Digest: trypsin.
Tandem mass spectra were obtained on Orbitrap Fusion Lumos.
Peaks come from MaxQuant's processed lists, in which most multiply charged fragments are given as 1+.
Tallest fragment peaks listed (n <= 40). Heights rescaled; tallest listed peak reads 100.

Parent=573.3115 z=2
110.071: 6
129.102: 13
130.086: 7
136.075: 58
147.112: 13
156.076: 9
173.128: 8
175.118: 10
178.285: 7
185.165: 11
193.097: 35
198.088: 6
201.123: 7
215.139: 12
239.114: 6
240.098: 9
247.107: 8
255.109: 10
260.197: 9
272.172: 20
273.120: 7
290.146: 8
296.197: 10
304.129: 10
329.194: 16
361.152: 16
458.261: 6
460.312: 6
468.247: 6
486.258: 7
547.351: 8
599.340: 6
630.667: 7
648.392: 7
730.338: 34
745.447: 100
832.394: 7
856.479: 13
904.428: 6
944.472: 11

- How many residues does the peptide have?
  Peptide length = 11 residues.

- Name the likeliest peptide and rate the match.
  GSQQPTSSLLK
Confidence: 0.99
Not ruled out: nothing close

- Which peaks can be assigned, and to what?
  147.112 = y1, 260.197 = y2, 460.312 = y4, 547.351 = y5, 648.392 = y6, 745.447 = y7, 273.120 = b3, 129.102 = y1-H2O, 130.086 = y1-NH3, 856.479 = y8-NH3, 255.109 = b3-H2O, 486.258 = int(PTSSL), 599.340 = int(PTSSLL)